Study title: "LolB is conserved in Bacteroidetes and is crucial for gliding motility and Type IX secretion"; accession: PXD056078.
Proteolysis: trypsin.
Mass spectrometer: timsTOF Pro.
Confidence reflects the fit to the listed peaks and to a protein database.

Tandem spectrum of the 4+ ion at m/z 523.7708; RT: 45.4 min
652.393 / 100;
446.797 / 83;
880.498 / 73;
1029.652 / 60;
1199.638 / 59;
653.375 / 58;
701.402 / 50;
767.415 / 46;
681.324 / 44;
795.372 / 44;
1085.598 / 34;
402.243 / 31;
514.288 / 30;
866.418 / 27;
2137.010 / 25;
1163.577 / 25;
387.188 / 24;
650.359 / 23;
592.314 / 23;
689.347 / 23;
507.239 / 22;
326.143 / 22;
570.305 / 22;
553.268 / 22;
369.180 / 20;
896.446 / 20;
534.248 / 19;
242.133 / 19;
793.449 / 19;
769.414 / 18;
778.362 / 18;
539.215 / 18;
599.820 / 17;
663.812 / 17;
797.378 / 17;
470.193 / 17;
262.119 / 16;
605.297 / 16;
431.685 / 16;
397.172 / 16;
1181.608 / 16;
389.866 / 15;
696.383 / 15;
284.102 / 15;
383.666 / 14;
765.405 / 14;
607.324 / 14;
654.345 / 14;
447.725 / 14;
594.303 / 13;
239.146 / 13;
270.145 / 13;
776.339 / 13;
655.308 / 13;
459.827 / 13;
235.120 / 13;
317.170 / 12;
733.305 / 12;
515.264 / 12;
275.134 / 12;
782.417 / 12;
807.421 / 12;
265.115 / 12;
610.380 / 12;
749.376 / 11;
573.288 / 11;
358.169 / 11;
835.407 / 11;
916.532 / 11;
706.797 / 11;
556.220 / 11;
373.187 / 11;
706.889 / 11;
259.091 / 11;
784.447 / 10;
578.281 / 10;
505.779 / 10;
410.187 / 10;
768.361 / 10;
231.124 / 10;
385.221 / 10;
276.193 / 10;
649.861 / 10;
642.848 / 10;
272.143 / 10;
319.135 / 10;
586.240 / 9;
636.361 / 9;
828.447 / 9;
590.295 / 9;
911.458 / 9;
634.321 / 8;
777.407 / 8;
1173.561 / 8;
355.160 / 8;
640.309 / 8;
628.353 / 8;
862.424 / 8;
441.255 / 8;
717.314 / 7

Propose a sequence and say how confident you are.
KEEFFNVNGFIDHIQVR [high]

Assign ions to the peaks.
- 402.243: y3 +QVR
- 652.393: y5 +HI
- 767.415: y6 +D
- 880.498: y7 +I
- 514.288: y8^2 +F
- 599.820: y10^2 +NG
- 387.188: b3 +KEE
- 534.248: b4 +F
- 681.324: b5 +F
- 795.372: b6 +N
- 447.725: b7^2 +V
- 385.221: y3-17
- 505.779: y8-17^2
- 1181.608: y10-17
- 369.180: b3-18

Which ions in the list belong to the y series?
y3, y5, y6, y7, y8 and y10.

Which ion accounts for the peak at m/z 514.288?
The identity of the m/z 514.288 peak is y8^2: the last 8 residues (FIDHIQVR), charge 2+.

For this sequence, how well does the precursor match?
The error is +0.2 ppm, given a calculated m/z of 523.7707.

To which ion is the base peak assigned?
At m/z 652.393: y5, corresponding to the last 5 residues (HIQVR), charge 1+.